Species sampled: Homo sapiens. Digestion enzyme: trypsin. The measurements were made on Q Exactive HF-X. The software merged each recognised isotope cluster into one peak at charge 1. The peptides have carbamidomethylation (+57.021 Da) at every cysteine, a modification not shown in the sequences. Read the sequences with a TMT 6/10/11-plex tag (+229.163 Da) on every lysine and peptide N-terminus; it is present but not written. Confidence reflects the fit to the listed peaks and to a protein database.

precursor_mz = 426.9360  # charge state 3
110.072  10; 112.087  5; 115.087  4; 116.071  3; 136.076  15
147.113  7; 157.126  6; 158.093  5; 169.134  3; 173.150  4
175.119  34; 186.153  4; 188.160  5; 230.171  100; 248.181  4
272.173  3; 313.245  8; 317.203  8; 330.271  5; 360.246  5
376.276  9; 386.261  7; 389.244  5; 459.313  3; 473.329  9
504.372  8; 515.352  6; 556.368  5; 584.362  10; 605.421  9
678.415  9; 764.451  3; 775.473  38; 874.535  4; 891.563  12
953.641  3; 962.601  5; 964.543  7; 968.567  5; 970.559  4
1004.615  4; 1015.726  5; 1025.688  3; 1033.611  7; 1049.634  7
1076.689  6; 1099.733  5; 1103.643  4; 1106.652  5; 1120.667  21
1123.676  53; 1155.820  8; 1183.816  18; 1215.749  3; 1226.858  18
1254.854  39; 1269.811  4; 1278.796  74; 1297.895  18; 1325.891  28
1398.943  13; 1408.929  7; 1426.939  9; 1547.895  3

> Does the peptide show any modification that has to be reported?
No, there is none to report.

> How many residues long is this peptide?
Its length is 7 residues.

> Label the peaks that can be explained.
175.119 [y1 +R], 891.563 [y5], 962.601 [y6 +A], 317.203 [b1 +S], 584.362 [b4 +APV], 158.093 [y1-NH3], 515.352 [y2-NH3], 678.415 [y3-NH3], 389.244 [y4-NH3++], 874.535 [y5-NH3], 360.246 [a2], 556.368 [a4], 1278.796 [precursor], 112.087 [immonium R-NH3], 136.076 [immonium Y], 230.171 [tag ion]

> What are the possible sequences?
SAPVYKR
How sure: fairly confident
Other possibilities: nothing close

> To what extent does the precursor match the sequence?
theoretical_mz=426.9360; error=0.0 ppm.